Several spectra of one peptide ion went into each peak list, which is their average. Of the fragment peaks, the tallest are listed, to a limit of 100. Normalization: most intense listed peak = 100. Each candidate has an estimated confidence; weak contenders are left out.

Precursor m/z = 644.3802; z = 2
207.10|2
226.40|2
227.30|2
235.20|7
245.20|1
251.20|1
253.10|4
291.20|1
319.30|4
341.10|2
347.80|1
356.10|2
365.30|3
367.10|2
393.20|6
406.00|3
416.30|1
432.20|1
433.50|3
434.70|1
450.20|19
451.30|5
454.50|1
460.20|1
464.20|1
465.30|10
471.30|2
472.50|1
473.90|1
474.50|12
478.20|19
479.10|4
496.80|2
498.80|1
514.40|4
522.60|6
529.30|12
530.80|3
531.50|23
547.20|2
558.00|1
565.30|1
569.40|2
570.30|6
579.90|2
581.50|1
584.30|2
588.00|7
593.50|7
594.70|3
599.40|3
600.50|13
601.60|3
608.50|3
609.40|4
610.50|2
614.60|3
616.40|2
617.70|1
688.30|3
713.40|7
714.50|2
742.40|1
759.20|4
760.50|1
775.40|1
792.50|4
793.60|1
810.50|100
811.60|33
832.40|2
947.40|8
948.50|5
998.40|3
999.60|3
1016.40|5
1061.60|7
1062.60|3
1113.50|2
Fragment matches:
y5+ 529.30
y6+ +A 600.50
y7+ +I 713.40
y8+ +P 810.50
y9++ +H 474.50
y10+ +N 1061.60
y10++ 531.50
y11++ +I 588.00
b3+ +IIN 341.10
b4+ +H 478.20
b6+ +PI 688.30
y8-H2O+ 792.50
y9-H2O++ 465.30
b10-NH3+ 999.60
a4+ or b9-H2O++ 450.20
b4+ 13C 479.10
y6+ 13C 601.60
y7+ 13C 714.50
y8-H2O+ 13C 793.60
y8+ 13C 811.60
y10+ 13C 1062.60
Proposed sequence: IINHPIAGTVPR, probability 99%
Formula: C58H98N18O15; Intensity explained: 66%; Protein: Probable anthranilate synthase component 1 (trp3, O94582)

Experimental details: Sample origin: Schizosaccharomyces pombe. The technique used to fragment the peptides was CID. Expect fragment mass errors of up to 0.5 m/z.